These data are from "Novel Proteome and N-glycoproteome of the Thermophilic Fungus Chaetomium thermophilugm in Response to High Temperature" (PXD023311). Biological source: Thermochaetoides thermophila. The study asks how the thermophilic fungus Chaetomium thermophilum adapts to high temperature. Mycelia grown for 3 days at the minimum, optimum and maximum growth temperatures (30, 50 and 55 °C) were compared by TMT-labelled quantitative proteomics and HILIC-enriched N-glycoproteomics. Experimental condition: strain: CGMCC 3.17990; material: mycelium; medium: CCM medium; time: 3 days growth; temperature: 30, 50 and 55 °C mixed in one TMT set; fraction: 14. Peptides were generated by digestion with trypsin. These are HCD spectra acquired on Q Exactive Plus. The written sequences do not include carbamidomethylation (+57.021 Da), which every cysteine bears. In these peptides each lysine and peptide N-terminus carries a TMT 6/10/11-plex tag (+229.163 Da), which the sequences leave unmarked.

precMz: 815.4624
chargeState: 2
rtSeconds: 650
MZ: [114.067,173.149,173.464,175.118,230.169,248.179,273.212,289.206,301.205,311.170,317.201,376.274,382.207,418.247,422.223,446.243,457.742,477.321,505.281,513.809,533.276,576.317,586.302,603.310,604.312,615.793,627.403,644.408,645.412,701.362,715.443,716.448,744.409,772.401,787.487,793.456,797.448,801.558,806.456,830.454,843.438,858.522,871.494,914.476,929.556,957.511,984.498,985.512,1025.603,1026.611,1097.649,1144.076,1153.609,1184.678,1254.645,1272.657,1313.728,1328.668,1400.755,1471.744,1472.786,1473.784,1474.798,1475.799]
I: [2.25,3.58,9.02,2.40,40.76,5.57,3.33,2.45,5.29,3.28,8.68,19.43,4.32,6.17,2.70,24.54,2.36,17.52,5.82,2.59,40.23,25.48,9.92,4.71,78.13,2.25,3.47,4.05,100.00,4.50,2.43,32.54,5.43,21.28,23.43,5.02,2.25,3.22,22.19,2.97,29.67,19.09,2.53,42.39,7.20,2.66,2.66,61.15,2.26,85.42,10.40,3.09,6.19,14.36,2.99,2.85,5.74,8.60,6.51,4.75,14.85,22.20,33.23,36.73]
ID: SESAPAAAAPATK
Confidence in the match: 99%
PTMs: only the fixed ones
Monoisotopic mass: 1628.9139 Da
Error: -2.3 ppm
Intensity explained: 79%
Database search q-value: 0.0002
Protein: Histone H1 (CTHT_0017090, G0S2F9)
Protein positions: 12-24
Observed mass: 1628.910 Da
Order not fixed by the main ion series: P10-A11
Peak assignments:
645.412: y(4)
1026.611: y(9)
604.312: b(4)
985.512: b(9)
914.476: b(8)
230.169: tag ion
533.276: b(3)
716.448: y(5)
843.438: b(7)
576.317: a(4)
446.243: b(2)
787.487: y(6)
806.456: prec-H2O++
772.401: b(6)
376.274: y(1)
858.522: y(7)
477.321: y(2)
1184.678: y(11)
1097.649: y(10)
586.302: b(4)-H2O
317.201: b(1)
929.556: y(8)
1153.609: b(11)
418.247: a(2)
505.281: a(3)
1313.728: y(12)
744.409: a(6)
701.362: b(5)
382.207: int. PAAAA
627.403: y(4)-H2O
311.170: int. APAA
1254.645: b(12)
957.511: a(9)
513.809: y(9)++
289.206: a(1)